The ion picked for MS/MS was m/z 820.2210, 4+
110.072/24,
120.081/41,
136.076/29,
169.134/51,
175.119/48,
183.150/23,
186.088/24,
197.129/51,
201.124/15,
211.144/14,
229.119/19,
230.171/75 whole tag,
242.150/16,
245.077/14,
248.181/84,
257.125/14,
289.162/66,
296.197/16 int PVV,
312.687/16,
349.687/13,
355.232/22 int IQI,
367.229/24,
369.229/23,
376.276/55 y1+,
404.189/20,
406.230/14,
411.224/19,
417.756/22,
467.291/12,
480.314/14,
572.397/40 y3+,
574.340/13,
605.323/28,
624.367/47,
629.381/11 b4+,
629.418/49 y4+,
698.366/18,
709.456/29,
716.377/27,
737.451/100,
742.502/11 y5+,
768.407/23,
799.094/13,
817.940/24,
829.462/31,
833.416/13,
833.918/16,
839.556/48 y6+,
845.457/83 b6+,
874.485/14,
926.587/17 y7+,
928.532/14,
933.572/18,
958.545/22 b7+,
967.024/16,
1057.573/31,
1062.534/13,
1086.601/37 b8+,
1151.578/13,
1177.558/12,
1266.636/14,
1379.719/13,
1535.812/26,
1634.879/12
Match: (+229.16)-ALNTTDIQIQLNSNTSPVVLSPLGPVK(+229.16)
Reliability: very likely
Close rivals: none
Mass error: -4.6 ppm
Explained intensity: 27%
Bond coverage: 10 of 26
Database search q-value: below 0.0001
Observed mass: 3276.855 Da
Residues the ladder does not order: A1-T4, T5-D6, I9-L20, P25-V26

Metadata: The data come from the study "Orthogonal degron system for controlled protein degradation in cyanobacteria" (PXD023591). The sample comes from Synechococcus elongatus PCC 7942 = FACHB-805. Sample details: strain: PCC 7942; method: TMT labelling, nanoLC-MS/MS Q Exactive HF-X, HCD DDA; mixed conditions: uninduced, 2 h induced, 4 h induced degron system (3 replicates each). Digest: trypsin.